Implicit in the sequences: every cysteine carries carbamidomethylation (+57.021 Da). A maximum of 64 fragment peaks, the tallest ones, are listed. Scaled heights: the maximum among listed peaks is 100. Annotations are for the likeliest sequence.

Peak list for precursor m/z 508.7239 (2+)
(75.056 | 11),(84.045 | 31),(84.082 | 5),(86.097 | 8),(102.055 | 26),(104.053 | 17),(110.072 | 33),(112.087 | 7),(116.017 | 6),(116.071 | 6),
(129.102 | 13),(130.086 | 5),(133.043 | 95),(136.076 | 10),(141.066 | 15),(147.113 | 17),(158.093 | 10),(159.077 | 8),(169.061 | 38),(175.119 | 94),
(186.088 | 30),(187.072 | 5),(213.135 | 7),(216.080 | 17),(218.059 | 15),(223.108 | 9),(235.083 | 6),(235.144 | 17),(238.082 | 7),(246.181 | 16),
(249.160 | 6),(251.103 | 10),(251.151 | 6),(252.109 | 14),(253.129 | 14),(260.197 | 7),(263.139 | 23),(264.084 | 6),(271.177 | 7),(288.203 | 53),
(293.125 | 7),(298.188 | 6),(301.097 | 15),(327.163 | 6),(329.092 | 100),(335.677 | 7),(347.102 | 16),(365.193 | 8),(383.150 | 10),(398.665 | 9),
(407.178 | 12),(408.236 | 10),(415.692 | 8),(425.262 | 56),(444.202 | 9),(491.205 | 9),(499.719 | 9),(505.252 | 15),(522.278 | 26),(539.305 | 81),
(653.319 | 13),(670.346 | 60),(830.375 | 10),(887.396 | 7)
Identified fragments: y1 +R (175.119) | y2 +L (288.203) | y3 +H (425.262) | y4 +N (539.305) | y5 +M (670.346) | y5²⁺ (335.677) | y6 +C (830.375) | y6²⁺ (415.692) | y7 +G (887.396) | y7²⁺ (444.202) | b2 +EG (187.072) | b3 +C (347.102) | y1-NH3 (158.093) | y2-NH3 (271.177) | y3-NH3 (408.236) | y4-NH3 (522.278) | y5-NH3 (653.319) | y5-NH3²⁺ (327.163) | y6-NH3²⁺ (407.178) | b2-H2O (169.061) | b3-H2O (329.092) | a1 (102.055) | a2 (159.077) | precursor-H2O²⁺ (499.719) | int GC (218.059) | int HL (251.151) | int NH (252.109) | int NHL (365.193) | int MNH (383.150) | imm(E-H2O) (84.045) | imm(L/I) (86.097) | imm(M) (104.053) | imm(H) (110.072) | imm(R-NH3) (112.087) | imm(C(cam)) (133.043)
Best hit: EGCMNHLR, probability 99%
Intensity explained: 74%
Cleavages seen: 7 of 7
Precursor neutral mass: 1015.433 Da
Order taken from the database: none

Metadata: The sample was prepared from Staphylococcus aureus. Conditions of this sample: strain: SA191REV (sequence type 239); material: cells; medium: LB. Digested with trypsin. Measured on Q Exactive HF.